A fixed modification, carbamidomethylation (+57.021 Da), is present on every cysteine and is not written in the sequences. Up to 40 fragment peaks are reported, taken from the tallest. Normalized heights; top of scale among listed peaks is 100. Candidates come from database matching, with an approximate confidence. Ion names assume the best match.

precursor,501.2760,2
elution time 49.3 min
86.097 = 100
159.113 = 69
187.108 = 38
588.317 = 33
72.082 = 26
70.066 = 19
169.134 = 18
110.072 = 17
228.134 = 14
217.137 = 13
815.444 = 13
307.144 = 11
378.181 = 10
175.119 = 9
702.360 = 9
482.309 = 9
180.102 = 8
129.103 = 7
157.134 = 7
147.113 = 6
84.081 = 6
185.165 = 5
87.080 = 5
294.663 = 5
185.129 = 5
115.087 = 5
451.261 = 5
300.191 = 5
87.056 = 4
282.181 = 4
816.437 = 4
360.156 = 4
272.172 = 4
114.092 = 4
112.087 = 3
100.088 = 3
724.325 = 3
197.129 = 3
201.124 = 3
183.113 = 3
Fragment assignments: 147.113 -> y1 +K, 307.144 -> y2 +C, 378.181 -> y3 +A, 588.317 -> y5 +PL, 294.663 -> y5^2, 702.360 -> y6 +N, 815.444 -> y7 +L, 187.108 -> b2 +SV, 300.191 -> b3 +L, 129.103 -> y1-H2O, 282.181 -> b3-H2O, 159.113 -> a2, 157.134 -> internal LA-CO, 185.129 -> internal LA, 228.134 -> internal LN, 70.066 -> Imm-P, 72.082 -> Imm-V, 84.081 -> Imm-K-NH3, 86.097 -> Imm-L/I, 87.056 -> Imm-N
Assignment: SVLNPLACK
Posterior probability: 99%
Theoretical neutral mass: 1000.5376 Da
Mass error: -0.1 ppm
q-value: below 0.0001
Source protein: Inosine-5'-monophosphate dehydrogenase (guaB, A1AZL0)
Location: 201-209
Observed mass: 1000.537 Da

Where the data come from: Sample from Paracoccus denitrificans PD1222. Conditions of this sample: strain: PD1222; material: cells; time: mid-exponential phase; extract: SDS lysate, tryptic peptides (SP3). Enzymatic digestion was performed using trypsin. Spectrometer: Q Exactive.